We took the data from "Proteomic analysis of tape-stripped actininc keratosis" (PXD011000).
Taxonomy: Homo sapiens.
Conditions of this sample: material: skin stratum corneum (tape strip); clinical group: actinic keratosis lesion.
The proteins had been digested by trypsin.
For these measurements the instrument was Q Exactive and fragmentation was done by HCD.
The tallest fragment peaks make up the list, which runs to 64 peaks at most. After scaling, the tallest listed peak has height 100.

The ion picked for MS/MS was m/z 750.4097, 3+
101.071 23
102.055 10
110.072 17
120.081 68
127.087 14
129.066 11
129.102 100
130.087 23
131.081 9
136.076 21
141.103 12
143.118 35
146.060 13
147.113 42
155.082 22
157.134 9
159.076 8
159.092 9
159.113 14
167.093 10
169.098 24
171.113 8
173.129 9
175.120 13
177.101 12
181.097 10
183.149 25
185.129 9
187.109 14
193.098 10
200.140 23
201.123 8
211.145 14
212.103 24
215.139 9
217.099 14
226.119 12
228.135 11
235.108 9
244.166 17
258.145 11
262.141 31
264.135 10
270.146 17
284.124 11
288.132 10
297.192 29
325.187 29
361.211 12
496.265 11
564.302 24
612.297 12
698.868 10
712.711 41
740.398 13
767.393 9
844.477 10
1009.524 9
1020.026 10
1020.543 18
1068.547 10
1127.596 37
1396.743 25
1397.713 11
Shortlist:
1. IPGGLSEAKPATPE[Carbamidomethyl]IQEIVDK - 35%
Precursor neutral mass: 2248.207 Da
Assignments:
101.071 23 immonium Q
102.055 10 immonium E
110.072 17 none
120.081 68 none
127.087 14 none
129.066 11 none
129.102 100 y1-H2O
130.087 23 y1-NH3
131.081 9 none
136.076 21 none
141.103 12 none
143.118 35 none
146.060 13 none
147.113 42 y1
155.082 22 none
157.134 9 none
159.076 8 none
159.092 9 none
159.113 14 none
167.093 10 none
169.098 24 none
171.113 8 none
173.129 9 none
175.120 13 none
177.101 12 none
181.097 10 none
183.149 25 a2
185.129 9 none
187.109 14 none
193.098 10 none
200.140 23 none
201.123 8 none
211.145 14 b2
212.103 24 int. PGG
215.139 9 none
217.099 14 none
226.119 12 none
228.135 11 int. GGL
235.108 9 none
244.166 17 none
258.145 11 int. GLS
262.141 31 y2
264.135 10 none
270.146 17 int. PAT
284.124 11 none
288.132 10 none
297.192 29 a4
325.187 29 b4
361.211 12 y3
496.265 11 none
564.302 24 y9^2
612.297 12 none
698.868 10 y12^2
712.711 41 y20^3
740.398 13 none
767.393 9 int. PE[Carbamidomethyl]IQEI
844.477 10 y7
1009.524 9 none
1020.026 10 y19^2
1020.543 18 none
1068.547 10 y20^2
1127.596 37 y9
1396.743 25 y12
1397.713 11 none